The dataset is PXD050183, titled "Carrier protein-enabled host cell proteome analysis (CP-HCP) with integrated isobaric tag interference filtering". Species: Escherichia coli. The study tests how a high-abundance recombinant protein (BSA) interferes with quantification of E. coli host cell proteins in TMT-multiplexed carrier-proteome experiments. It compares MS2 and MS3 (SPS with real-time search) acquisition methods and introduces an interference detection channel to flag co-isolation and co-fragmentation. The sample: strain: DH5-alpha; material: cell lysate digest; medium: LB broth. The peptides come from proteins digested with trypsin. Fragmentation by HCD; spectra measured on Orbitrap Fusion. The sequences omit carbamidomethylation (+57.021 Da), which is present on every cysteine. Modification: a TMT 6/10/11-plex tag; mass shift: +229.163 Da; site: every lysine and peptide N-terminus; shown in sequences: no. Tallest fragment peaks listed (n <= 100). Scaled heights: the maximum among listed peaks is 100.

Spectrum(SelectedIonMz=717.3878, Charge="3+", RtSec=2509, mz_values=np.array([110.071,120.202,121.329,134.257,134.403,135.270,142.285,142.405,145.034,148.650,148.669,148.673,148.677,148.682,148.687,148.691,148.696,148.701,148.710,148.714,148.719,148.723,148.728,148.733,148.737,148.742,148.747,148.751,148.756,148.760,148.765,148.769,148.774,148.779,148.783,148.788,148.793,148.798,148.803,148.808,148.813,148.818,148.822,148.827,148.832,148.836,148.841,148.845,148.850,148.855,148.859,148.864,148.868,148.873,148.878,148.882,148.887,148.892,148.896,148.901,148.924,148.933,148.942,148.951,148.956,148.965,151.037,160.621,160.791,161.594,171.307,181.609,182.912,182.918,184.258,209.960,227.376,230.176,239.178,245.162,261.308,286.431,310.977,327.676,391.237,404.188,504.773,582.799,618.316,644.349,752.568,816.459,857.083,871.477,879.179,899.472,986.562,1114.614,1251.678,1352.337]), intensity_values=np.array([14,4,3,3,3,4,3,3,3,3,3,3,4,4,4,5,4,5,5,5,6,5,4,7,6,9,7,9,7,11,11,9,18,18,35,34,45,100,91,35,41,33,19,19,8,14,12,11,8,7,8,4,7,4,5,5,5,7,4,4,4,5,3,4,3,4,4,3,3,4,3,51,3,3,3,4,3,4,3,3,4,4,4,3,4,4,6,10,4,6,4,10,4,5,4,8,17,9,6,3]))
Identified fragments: y7 = 816.459, y9 = 986.562, y10 = 1114.614, y11 = 1251.678, b4 = 644.349, b7 = 899.472, b9(2+) = 582.799, b10(2+) = 618.316, a7 = 871.477, immonium H = 110.071
Putative peptide: LGEDGPTHQAVEQLASLR
Conf.: very weak, 25%
Not ruled out: anything else, moderate, 75%
Neutral mass: 2149.142 Da